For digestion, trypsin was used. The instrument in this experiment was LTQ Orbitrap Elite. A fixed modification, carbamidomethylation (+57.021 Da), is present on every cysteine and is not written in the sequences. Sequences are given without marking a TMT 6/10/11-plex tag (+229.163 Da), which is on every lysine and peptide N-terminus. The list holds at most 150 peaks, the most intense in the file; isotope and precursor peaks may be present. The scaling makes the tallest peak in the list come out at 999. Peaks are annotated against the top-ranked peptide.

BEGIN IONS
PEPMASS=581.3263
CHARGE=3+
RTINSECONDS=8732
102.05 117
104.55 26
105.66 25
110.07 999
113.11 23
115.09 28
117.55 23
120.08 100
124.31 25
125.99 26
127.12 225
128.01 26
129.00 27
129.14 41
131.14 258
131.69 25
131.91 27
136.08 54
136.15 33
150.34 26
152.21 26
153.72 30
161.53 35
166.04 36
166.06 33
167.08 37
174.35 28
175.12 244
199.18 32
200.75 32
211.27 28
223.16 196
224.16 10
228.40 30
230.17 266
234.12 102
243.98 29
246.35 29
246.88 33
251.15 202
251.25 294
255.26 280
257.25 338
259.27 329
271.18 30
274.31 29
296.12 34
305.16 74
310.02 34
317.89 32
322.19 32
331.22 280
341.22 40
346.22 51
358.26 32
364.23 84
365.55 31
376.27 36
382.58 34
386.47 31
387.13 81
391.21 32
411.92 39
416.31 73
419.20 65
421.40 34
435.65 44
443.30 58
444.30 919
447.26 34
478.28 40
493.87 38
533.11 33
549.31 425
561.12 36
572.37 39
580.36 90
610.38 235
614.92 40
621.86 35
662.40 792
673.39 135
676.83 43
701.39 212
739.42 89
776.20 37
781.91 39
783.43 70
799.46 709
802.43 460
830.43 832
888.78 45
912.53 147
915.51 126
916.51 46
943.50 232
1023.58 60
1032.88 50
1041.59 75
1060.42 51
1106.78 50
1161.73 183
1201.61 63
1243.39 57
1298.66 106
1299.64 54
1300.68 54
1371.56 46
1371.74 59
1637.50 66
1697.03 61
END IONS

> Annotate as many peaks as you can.
- y1, 175.12
- y2, 322.19
- y4, 549.31
- y5, 662.40
- y6, 799.46
- y7, 912.53
- y8, 1041.59
- y9, 1201.61
- y10, 1298.66
- b1, 331.22
- b2, 444.30
- b4, 701.39
- b5, 830.43
- b6, 943.50
- y2-17, 305.16
- y3-17, 419.20
- y8-18, 1023.58
- a2, 416.31
- a4, 673.39
- a5, 802.43
- a6, 915.51
- int(IH-28), 223.16
- int(IH), 251.15
- int(LLN), 341.22
- int(IHL), 364.23
- int(PCE), 387.13
- int(HLLN), 478.28
- Imm-E, 102.05
- Imm-H, 110.07
- Imm-F, 120.08
- whole tag, 230.17
- reporter ion, 127.12
- reporter ion, 129.14
- reporter ion, 131.14
- int(IH-28) M+1, 224.16

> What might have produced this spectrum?
TLPCEIHLLNFR
How sure: 99%

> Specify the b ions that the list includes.
b1, b2, b4, b5 and b6.

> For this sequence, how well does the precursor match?
The theoretical m/z is 581.3255, which gives an error of +1.3 ppm.